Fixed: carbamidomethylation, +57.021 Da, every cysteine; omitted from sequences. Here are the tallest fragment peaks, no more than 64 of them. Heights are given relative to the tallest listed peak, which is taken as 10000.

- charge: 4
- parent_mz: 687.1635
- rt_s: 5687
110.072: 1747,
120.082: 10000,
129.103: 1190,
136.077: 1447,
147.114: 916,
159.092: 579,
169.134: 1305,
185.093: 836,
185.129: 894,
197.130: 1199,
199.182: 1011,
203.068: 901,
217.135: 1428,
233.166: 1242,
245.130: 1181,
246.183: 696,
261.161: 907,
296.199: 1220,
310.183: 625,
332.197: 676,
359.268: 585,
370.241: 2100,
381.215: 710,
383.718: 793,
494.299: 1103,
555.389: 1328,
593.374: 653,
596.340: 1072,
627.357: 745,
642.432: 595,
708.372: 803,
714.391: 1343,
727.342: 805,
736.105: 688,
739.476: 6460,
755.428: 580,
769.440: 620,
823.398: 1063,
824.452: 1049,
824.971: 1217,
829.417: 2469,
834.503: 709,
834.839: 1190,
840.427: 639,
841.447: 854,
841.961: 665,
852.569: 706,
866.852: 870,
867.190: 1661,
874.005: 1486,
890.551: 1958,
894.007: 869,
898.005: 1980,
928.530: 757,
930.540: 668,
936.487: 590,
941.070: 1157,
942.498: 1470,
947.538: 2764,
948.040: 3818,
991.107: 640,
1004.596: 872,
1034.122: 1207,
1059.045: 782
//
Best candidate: FPVVVHSVTPSLRDFLVIPSPVLVK (almost certain, 99%)
Modifications: none | Chemical formula: C132H213N31O32 | Calculated mass: 2744.5993 Da | Precursor error: +9.3 ppm | Matched intensity: 65% | Backbone bonds with an ion: 13 of 24 | Protein match: Phosphatidylinositol 4-kinase alpha (PI4KA, P42356) | Observed mass: 2744.625 Da | Residues whose order the peaks leave open: V3-H6, P10-L16, P19-S20, P21-V22
Annotation:
- immonium H, 110.072
- immonium F, 120.082
- y1-H2O, 129.103
- y1, 147.114
- internal PV-CO, 169.134
- internal PS, 185.093
- internal PV, 197.130
- a2, 217.135
- internal FL-CO, 233.166
- b2, 245.130
- y2, 246.183
- internal FL, 261.161
- internal PVV, 296.199
- y3, 359.268
- y7++, 370.241
- internal PSPV, 381.215
- b7++, 383.718
- internal PSPVL, 494.299
- y5, 555.389
- internal PSPVLV, 593.374
- y7, 739.476
- y23+++, 834.503
- y23+++ 13C, 834.839
- y24+++, 866.852
- y24+++ 13C, 867.190
- y16++, 890.551
- b16++, 898.005
- y17++, 941.070
- b17++, 947.538
- b17++ 13C, 948.040
- y19++, 1034.122

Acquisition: The sample was sourced from Homo sapiens. Conditions of this sample: extract: whole proteome; method: triplex SILAC (light/medium/heavy), basic reversed-phase fractionation, Q Exactive; silac mix: light DMSO, medium lenalidomide 1 uM, heavy lenalidomide 10 uM; fraction: 15. The proteins underwent trypsin digestion. Fragmentation = HCD.